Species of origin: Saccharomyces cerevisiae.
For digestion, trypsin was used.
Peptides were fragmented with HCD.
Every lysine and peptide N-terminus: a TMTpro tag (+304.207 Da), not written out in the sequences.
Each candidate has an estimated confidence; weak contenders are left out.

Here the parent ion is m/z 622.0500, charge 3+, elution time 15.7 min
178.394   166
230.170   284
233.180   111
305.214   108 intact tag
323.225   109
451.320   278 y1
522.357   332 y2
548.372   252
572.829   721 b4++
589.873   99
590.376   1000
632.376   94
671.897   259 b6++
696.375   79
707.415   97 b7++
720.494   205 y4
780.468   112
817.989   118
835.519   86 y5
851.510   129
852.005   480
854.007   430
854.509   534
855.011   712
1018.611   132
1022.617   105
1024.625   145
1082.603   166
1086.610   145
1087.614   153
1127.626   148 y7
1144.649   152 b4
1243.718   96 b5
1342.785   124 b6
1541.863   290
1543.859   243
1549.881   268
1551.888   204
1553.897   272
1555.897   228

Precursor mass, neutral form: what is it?
M = (m/z − 1.00728) × 3 = 1863.128 Da.

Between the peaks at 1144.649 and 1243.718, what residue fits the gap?
The two peaks differ by 99.069; this matches valine (V), residue mass 99.068.

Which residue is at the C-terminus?
It is lysine (K).

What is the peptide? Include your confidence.
KYEDVVAK
Conf.: 99%